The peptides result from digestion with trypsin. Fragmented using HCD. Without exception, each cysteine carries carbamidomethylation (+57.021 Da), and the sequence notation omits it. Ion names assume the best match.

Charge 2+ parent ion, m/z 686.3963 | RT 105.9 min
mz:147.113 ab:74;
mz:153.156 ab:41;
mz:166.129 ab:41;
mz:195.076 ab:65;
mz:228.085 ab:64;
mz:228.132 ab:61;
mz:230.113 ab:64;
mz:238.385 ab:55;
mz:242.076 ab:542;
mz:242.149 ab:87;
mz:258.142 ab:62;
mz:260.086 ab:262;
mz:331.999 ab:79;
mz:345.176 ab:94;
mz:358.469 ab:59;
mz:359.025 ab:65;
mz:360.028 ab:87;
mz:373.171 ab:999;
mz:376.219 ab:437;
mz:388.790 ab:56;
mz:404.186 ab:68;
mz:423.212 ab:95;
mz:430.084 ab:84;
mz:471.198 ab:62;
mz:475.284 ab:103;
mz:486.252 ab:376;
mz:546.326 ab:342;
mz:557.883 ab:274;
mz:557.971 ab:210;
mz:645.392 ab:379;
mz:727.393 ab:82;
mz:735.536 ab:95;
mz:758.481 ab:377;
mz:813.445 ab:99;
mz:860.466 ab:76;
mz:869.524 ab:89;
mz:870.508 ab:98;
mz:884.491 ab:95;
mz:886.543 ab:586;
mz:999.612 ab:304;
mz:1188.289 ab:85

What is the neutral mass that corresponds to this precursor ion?
1370.778 Da; that is (m/z − 1.00728) times 2.

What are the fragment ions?
| m/z | ion |
|---|---|
| 147.113 | y1 +K |
| 376.219 | y3 +TQ |
| 475.284 | y4 +V |
| 546.326 | y5 +A |
| 645.392 | y6 +V |
| 758.481 | y7 +L |
| 886.543 | y8 +Q |
| 999.612 | y9 +I |
| 260.086 | b2 +(carb)-SE |
| 373.171 | b3 +L |
| 486.252 | b4 +I |
| 727.393 | b6 +QL |
| 258.142 | y2-NH3 |
| 869.524 | y8-NH3 |
| 242.076 | b2-H2O |
| 345.176 | a3 |
| 230.113 | TQ internal |
| 242.149 | IQ internal |

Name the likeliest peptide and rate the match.
(carb)-SELIQLVAVTQK - 99%

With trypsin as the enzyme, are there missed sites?
Missed cleavages: none.

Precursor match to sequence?
We calculate m/z 686.3957, so the error is +0.8 ppm.